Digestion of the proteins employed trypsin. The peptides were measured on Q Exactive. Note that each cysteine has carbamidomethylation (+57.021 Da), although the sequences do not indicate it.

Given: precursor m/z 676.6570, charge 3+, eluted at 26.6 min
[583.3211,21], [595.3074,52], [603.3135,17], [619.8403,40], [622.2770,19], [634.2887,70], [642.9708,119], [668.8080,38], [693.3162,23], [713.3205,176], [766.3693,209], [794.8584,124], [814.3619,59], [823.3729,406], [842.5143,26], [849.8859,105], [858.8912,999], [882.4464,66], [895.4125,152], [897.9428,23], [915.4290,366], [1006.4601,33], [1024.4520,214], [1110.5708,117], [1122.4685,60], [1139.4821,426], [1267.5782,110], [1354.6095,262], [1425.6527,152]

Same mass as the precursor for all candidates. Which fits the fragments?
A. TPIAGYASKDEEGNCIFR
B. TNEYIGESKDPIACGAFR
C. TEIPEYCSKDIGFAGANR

Final answer: A, TPIAGYASKDEEGNCIFR.

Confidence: 99%
Fragment annotation: 595.3074 y4, 603.3135 b6, 634.2887 y10++, 642.9708 y17+++, 668.8080 y11-H2O++, 713.3205 y12++, 766.3693 y6, 794.8584 y13++, 814.3619 y14-H2O++, 823.3729 y14++, 849.8859 y15-H2O++, 858.8912 y15++, 895.4125 y7, 915.4290 y16++, 1006.4601 y8-H2O, 1024.4520 y8, 1122.4685 y9-NH3, 1139.4821 y9, 1267.5782 y10, 1354.6095 y11, 1425.6527 y12